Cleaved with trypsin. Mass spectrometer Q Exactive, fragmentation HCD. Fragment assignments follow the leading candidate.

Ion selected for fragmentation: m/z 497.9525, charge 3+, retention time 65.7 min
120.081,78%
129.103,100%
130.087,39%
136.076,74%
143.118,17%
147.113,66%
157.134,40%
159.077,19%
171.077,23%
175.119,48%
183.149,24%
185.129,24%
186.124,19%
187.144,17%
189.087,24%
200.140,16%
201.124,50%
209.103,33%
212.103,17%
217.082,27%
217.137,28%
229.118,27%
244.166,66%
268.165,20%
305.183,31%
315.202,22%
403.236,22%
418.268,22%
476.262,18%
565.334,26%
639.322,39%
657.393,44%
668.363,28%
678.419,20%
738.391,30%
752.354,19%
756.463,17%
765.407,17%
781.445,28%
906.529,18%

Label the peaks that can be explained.
- y1 +K, 147.113
- y3 +GT, 305.183
- y4 +I, 418.268
- y5 +F, 565.334
- y6 +L, 678.419
- y8 +DI, 906.529
- b2 +IA, 185.129
- y1-H2O, 129.103
- y1-NH3, 130.087
- y4-NH3 2+, 201.124
- a2, 157.134
- a3, 244.166
- F immonium, 120.081

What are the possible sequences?
IASEGKDILFIGTK
Conf.: 0.99